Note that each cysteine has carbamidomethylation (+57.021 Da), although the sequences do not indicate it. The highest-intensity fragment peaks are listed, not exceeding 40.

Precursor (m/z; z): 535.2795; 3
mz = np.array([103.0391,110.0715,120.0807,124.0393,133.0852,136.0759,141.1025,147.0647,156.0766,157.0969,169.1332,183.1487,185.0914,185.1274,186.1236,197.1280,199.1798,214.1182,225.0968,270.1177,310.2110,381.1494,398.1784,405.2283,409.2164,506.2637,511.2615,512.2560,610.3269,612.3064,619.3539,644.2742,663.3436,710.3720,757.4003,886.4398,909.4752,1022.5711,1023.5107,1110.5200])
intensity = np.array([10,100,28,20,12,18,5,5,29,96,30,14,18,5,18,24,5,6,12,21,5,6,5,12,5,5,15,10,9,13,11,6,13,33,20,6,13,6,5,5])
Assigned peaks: {"y(1)": 156.0766, "y(2)": 270.1177, "y(3)": 398.1784, "y(4)": 511.2615, "y(5)": 610.3269, "y(6)": 757.4003, "y(7)": 886.4398, "y(8)": 1023.5107, "y(8)++": 512.2560, "y(9)": 1110.5200, "y(10)++": 612.3064, "y(12)++": 710.3720, "y(13)+++": 506.2637, "b(2)": 185.0914, "y(3)-NH3": 381.1494, "a(2)": 157.0969, "internal-PV-CO": 169.1332, "internal-PV": 197.1280, "internal-SH": 225.0968, "internal-PVL": 310.2110, "internal-PVLSHE": 663.3436, "Imm-H": 110.0715, "Imm-F": 120.0807}
Interpretation: SPPVLSHEFVLQNH, probability 99%
Modifications: none
Precursor mass error: +0.8 ppm
Matched intensity: 75%
Protein's organism: Homo sapiens
Residues whose order the peaks leave open: P3-V4

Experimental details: The material is from Homo sapiens. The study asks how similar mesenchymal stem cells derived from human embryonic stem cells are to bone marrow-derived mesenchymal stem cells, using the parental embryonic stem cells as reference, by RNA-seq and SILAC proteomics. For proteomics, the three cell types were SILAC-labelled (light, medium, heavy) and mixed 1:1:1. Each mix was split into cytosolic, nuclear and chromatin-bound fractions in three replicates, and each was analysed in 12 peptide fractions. Dissociation method: HCD.